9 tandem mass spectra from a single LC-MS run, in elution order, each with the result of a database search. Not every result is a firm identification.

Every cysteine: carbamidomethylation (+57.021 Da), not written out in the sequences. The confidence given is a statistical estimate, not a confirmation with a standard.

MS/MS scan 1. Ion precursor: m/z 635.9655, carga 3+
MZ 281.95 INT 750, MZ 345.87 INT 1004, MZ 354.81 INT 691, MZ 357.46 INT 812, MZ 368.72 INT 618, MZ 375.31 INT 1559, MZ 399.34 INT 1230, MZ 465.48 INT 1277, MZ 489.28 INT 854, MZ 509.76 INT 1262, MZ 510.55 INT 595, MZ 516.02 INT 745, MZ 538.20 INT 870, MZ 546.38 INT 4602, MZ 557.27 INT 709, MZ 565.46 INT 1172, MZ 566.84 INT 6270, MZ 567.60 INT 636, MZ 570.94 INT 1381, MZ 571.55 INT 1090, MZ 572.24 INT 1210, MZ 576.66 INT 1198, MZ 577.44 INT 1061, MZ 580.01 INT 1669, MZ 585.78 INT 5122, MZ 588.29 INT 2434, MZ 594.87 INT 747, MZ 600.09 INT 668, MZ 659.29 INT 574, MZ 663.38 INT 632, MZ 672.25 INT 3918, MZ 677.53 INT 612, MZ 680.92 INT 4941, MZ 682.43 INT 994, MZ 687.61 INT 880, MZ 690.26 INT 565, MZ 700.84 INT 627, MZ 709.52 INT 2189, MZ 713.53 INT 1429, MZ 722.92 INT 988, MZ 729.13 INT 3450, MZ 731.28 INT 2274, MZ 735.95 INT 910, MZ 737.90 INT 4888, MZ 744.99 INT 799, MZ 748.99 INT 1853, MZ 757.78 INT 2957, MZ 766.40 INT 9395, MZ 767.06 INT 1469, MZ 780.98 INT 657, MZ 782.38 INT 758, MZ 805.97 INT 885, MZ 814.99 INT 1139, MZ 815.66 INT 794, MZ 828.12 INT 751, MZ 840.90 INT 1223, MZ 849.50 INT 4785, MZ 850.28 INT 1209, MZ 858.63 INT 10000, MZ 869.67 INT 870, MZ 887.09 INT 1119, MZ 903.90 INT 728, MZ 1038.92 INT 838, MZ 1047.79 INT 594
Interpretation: KGPGPGGPGGAGGAR[+0.9840]GGAGGGPSGD, speculative
Peak identities: [(858.63, "b23++"), (766.40, "b21++"), (680.92, "b18++"), (737.90, "b20++"), (849.50, "b23-H2O++"), (546.38, "y7"), (729.13, "b20-H2O++"), (588.29, "b15++"), (731.28, "y10"), (709.52, "b19++"), (375.31, "y4"), (465.48, "b13-H2O++"), (509.76, "b14++"), (814.99, "b22++"), (887.09, "b24++"), (805.97, "b22-H2O++"), (489.28, "y6"), (677.53, "a9")]

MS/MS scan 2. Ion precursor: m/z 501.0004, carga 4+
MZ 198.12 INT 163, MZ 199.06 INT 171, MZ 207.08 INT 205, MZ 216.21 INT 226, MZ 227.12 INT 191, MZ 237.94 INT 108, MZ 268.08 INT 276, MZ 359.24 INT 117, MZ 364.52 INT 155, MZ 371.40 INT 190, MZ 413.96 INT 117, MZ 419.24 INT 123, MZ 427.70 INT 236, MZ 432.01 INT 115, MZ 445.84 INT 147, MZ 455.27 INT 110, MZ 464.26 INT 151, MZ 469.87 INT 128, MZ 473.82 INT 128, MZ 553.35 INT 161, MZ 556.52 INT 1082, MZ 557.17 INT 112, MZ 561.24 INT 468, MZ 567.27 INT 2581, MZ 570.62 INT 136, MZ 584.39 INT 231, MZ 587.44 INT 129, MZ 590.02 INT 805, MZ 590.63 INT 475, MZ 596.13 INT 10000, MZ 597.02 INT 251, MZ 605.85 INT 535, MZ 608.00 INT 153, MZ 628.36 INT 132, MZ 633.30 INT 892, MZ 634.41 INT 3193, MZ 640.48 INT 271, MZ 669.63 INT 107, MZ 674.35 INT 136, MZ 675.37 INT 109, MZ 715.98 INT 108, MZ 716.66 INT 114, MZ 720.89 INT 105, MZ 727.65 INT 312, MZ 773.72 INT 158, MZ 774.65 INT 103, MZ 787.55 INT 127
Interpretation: SQSWSR[+14.0157]GSPSTVSSSYKR, fair
Peak identities: [(596.13, "y16+++"), (567.27, "y15+++"), (556.52, "y10++"), (590.02, "y16-H2O+++"), (727.65, "y6"), (640.48, "y5"), (216.21, "b2")]

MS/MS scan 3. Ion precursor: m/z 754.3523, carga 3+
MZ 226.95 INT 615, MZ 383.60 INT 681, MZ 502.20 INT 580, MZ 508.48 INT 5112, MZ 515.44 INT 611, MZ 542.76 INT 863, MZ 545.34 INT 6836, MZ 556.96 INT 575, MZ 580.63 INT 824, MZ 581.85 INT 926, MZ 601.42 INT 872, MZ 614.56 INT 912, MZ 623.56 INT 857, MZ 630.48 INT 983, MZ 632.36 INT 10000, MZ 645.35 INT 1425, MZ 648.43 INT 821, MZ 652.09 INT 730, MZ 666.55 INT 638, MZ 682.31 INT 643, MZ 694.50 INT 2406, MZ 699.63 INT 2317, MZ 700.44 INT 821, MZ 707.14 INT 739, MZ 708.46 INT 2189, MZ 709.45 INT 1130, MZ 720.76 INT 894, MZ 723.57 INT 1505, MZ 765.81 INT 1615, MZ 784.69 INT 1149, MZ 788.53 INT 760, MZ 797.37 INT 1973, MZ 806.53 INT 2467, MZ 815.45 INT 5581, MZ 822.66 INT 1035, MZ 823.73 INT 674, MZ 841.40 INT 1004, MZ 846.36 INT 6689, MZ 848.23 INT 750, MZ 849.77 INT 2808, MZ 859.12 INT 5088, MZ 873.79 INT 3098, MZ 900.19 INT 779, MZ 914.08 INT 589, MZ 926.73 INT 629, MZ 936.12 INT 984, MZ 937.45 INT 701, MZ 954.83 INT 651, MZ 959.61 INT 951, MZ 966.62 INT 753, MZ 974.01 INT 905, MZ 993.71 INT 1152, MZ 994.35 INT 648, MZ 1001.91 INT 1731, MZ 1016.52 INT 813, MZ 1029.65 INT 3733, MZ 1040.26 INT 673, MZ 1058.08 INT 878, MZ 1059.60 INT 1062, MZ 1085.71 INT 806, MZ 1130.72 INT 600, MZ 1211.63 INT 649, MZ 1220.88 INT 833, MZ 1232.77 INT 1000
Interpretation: GSGGEEEKGVVTN[+0.9840]GLDVSPGDEK, good
Formula: C92H149N25O41 | Theoretical neutral mass: 2260.0343 Da | Stretches of unproven order: G1-G4, E6-V10, P19-G20
Peak identities: [(632.36, "y6"), (545.34, "y5"), (846.36, "y8"), (815.45, "b17++"), (859.12, "b18++"), (1029.65, "b11"), (806.53, "b17-H2O++"), (699.63, "b15-H2O++"), (708.46, "b15++"), (1001.91, "y19++"), (765.81, "b16++"), (993.71, "b21++"), (1232.77, "y12"), (936.12, "b20++"), (959.61, "y9"), (1058.08, "b22++"), (623.56, "b13++"), (1016.52, "y10"), (652.09, "b14++"), (937.45, "y18++"), (666.55, "y13++"), (515.44, "b11++"), (1130.72, "b12"), (556.96, "b12-H2O++")]

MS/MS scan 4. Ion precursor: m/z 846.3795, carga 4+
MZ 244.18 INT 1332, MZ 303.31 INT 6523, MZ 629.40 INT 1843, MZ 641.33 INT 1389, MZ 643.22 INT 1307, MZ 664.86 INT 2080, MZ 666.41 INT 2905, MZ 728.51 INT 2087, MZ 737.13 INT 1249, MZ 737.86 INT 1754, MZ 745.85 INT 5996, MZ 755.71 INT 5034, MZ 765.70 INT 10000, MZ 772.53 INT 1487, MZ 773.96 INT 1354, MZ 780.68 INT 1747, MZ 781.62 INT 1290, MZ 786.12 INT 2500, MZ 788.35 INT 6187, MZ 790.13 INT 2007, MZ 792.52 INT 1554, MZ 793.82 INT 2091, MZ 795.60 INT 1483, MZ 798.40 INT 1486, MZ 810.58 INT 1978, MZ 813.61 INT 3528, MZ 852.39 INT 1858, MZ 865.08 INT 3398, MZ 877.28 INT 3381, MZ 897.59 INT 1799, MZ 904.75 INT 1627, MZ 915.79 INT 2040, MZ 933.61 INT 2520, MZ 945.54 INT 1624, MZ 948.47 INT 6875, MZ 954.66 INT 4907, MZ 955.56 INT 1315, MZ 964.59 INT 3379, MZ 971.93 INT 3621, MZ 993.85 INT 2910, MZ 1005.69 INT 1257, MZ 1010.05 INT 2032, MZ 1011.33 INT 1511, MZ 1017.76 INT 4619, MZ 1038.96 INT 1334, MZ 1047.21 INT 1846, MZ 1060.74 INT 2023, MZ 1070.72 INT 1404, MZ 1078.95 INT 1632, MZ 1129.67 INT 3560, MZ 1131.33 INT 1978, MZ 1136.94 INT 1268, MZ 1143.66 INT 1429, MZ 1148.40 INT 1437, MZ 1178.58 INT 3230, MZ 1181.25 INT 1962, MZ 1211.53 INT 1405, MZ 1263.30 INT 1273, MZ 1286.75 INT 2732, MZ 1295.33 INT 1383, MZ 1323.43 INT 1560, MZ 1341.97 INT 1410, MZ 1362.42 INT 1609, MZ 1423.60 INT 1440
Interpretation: MTVAHMWFDNQIHEADTTEDQSGATFDKR with an M+1 precursor, speculative / MTVAHMWFDN[+0.9840]QIHEADTTEDQSGATFDKR, speculative / MTVAHMWFDNQ[+0.9840]IHEADTTEDQSGATFDKR, speculative / MTVAHMWFDNQIHEADTTEDQ[+0.9840]SGATFDKR, speculative
Peak identities for the leading candidate: [(948.47, "y24+++"), (303.31, "y2"), (954.66, "y17++"), (1017.76, "y26+++"), (1129.67, "b19++"), (666.41, "y5"), (786.12, "y14++"), (728.51, "y13++"), (897.59, "b15-H2O++"), (737.86, "b12++"), (904.75, "y23+++"), (945.54, "y17-H2O++"), (1323.43, "b23++"), (1011.33, "y18++"), (643.22, "b16+++ or a6"), (1263.30, "y22++")]

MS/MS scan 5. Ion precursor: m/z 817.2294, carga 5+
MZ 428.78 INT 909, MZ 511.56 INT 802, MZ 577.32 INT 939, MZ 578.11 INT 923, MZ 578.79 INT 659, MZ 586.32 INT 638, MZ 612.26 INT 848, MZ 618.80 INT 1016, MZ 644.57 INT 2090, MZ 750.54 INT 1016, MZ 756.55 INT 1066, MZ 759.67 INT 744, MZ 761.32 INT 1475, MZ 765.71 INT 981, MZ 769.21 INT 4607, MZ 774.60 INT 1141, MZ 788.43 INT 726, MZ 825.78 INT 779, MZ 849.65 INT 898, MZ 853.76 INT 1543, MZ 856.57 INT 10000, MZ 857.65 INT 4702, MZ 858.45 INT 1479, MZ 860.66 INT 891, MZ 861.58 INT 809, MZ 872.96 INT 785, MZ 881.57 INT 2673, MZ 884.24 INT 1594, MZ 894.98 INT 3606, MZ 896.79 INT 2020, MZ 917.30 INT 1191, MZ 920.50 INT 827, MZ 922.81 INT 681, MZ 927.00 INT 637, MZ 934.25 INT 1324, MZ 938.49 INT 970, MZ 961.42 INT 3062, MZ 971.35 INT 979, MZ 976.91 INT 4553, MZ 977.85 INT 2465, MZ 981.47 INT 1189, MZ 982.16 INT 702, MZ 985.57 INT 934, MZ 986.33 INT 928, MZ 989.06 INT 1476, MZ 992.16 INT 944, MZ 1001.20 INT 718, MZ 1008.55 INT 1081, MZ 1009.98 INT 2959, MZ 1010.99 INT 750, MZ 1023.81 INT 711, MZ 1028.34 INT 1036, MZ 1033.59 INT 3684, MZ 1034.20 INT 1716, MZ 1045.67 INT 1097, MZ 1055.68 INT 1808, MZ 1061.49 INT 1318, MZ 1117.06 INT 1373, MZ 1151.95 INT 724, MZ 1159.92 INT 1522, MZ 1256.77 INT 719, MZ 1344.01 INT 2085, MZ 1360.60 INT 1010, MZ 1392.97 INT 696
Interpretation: KIHEEEVR[+0.9840]ELQEQLAQQQVHVEMDVAKPDLTAALR, speculative / KIHEEEVRELQ[+0.9840]EQLAQQQVHVEMDVAKPDLTAALR, speculative / KIHEEEVRELQEQLAQ[+0.9840]QQVHVEMDVAKPDLTAALR, speculative / KIHEEEVRELQEQLAQQ[+0.9840]QVHVEMDVAKPDLTAALR, speculative
Peak identities for the leading candidate: [(856.57, "y8"), (857.65, "y8 isotope"), (976.91, "b24+++"), (1033.59, "b26+++"), (894.98, "b22+++"), (644.57, "y6"), (1055.68, "y10"), (1061.49, "y19++"), (981.47, "b16++"), (1045.67, "b17++"), (765.71, "y14++"), (428.78, "y8++"), (825.78, "b13++"), (759.67, "y7"), (1392.97, "b11")]

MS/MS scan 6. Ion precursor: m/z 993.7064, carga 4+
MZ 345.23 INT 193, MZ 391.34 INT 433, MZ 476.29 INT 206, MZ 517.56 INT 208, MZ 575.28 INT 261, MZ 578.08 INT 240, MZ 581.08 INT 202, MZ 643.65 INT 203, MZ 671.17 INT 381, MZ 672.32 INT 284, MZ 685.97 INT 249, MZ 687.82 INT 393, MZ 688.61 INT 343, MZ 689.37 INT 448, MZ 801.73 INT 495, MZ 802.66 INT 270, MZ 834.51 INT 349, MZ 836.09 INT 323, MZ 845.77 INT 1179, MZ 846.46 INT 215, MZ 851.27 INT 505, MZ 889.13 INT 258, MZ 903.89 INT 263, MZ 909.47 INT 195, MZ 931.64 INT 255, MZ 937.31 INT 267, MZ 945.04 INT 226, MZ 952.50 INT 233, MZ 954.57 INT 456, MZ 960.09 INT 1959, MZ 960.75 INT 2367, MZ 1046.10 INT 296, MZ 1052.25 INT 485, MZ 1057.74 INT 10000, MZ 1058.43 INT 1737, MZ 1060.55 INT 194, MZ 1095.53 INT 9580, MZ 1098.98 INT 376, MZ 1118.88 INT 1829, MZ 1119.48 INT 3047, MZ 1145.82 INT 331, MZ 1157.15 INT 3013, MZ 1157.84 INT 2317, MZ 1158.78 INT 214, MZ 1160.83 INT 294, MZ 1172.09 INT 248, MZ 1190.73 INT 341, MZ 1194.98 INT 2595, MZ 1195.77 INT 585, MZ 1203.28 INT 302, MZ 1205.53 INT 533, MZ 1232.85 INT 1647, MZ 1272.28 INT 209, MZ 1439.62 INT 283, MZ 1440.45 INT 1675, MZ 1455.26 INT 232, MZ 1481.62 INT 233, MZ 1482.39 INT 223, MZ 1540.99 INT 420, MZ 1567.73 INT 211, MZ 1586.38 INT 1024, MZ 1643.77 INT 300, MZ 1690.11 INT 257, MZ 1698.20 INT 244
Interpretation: FEIIN[+0.9840]AIYEPTEEECEWKPDEEDEISEELKEK, tentative / FEIINAIYEPTEEECEWKPDEEDEISEELKEK with an M+1 precursor, speculative
Peak identities for the leading candidate: [(1057.74, "y25+++"), (1095.53, "y26+++"), (1157.15, "y28+++"), (1194.98, "y29+++"), (960.09, "y23+++"), (1118.88, "y27+++"), (1058.43, "y17-H2O++ or y17-NH3++"), (1232.85, "y30+++ or b30+++"), (689.37, "b6"), (1190.73, "b19++"), (1439.62, "y23++")]

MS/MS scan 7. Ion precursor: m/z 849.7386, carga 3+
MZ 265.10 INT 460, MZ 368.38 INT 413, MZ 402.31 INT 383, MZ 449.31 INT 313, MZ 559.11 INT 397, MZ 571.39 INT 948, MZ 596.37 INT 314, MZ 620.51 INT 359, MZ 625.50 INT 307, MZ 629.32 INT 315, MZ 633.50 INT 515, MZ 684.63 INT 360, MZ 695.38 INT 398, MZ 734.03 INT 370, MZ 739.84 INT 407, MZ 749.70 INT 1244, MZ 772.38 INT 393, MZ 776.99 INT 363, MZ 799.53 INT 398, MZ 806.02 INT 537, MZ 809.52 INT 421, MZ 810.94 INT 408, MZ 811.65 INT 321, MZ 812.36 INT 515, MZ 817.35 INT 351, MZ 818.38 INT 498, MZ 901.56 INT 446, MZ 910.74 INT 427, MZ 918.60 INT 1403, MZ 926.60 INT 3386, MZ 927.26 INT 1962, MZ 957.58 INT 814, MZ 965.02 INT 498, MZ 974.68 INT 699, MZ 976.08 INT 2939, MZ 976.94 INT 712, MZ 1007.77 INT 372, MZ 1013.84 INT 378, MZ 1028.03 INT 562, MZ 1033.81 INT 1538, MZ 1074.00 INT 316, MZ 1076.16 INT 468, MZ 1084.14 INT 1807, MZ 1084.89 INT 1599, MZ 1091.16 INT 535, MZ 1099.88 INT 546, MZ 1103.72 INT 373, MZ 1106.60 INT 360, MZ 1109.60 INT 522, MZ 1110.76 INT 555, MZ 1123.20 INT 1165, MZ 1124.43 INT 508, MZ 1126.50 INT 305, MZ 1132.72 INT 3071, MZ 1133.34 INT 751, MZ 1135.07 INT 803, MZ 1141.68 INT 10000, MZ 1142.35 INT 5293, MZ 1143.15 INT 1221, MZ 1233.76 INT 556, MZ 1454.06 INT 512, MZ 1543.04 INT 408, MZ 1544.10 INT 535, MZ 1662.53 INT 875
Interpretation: TYDTDVPLVLMNSFNTDEDTKK with an M+1 precursor, fair / TYDTDVPLVLMN[+0.9840]SFNTDEDTKK, speculative
Peak identities for the leading candidate: [(1141.68, "y20++"), (926.60, "y16++"), (1132.72, "y20-H2O++"), (976.08, "y17++"), (1084.14, "y19++"), (1033.81, "y18++"), (818.38, "y7-H2O"), (265.10, "b2"), (368.38, "y6++"), (695.38, "b6"), (620.51, "y5"), (596.37, "b5")]

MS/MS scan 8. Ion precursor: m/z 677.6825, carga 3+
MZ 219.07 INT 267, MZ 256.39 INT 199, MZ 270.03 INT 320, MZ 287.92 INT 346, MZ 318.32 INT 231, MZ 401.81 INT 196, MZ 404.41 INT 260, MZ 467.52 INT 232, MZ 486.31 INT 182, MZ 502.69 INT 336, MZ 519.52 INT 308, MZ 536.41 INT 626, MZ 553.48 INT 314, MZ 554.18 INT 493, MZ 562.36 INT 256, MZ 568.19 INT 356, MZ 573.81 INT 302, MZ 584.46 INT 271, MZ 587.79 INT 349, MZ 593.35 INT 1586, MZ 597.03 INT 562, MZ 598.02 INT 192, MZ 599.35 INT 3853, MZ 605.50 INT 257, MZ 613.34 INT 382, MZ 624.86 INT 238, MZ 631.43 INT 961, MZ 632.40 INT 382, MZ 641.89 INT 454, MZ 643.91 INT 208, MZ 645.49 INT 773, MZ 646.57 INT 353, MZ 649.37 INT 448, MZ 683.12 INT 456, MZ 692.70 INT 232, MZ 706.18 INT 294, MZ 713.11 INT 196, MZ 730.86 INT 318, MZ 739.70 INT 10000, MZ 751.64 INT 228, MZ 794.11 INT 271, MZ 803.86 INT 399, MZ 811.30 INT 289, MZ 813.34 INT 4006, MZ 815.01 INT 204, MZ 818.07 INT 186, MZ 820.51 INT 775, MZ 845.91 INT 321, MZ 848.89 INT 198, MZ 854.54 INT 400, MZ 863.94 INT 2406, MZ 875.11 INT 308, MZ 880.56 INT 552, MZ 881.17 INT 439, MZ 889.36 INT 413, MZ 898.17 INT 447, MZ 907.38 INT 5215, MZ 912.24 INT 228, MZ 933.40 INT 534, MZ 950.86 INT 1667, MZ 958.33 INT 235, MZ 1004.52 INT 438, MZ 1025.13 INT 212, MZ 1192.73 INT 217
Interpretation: MSSTFIGN[+0.9840]STAIQELFKR, firm
Formula: C89H143N23O29S | Theoretical neutral mass: 2030.0143 Da | Stretches of unproven order: I6-N8, Q13-R18
Peak identities: [(739.70, "y13++"), (907.38, "y16++"), (813.34, "y14++"), (863.94, "y15++"), (950.86, "y17++"), (820.51, "y6"), (933.40, "y7"), (554.18, "b5"), (1004.52, "y8"), (553.48, "y9++"), (219.07, "b2"), (1192.73, "y10")]

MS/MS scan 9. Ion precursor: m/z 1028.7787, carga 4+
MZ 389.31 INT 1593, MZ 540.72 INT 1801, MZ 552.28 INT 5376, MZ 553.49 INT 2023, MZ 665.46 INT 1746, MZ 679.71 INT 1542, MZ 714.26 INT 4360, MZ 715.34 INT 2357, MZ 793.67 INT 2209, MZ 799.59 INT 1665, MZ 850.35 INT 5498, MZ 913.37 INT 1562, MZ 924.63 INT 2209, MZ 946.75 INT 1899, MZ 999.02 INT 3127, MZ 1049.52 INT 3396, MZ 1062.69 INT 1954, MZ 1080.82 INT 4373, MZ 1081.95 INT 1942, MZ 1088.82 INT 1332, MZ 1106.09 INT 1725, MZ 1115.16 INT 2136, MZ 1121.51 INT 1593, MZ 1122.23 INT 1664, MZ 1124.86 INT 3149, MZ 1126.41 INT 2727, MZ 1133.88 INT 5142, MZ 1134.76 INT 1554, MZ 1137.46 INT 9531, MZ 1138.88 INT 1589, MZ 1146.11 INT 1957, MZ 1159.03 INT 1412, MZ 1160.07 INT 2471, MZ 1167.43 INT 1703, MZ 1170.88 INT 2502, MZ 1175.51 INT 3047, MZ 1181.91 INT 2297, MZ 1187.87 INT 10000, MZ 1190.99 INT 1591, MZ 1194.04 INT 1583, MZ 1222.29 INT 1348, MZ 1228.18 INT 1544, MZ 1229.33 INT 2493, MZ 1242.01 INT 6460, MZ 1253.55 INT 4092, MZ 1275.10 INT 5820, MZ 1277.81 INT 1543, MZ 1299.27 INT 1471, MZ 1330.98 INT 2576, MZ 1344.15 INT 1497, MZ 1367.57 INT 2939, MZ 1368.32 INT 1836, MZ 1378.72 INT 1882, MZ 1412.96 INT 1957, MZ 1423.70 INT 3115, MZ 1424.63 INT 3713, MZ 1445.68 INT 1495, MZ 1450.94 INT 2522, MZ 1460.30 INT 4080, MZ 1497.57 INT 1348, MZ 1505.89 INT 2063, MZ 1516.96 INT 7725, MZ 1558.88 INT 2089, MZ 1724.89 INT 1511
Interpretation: NGSITQIPILTMPNDDITHPIPDLTGYITEGQIYVDR with an M+1 precursor, tentative / N[+0.9840]GSITQIPILTMPNDDITHPIPDLTGYITEGQIYVDR, speculative / NGSITQIPILTMPN[+0.9840]DDITHPIPDLTGYITEGQIYVDR, speculative
Peak identities for the leading candidate: [(850.35, "y7"), (552.28, "y4"), (714.26, "b7"), (1450.94, "b27-H2O++"), (715.34, "b7 isotope"), (924.63, "b9"), (540.72, "y9++"), (665.46, "y5"), (389.31, "y3"), (1121.51, "b11-NH3"), (1724.89, "y15-H2O"), (1299.27, "b24++")]

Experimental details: Sample from Bos taurus. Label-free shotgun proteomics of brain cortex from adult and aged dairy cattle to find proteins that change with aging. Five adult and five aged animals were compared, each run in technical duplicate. Conditions of this sample: material: brain cortex; health: healthy; treatment: adult (7-12 years). Digested with trypsin. These are CID spectra acquired on LTQ Orbitrap. The fragment scans are low resolution (about ±0.5 m/z).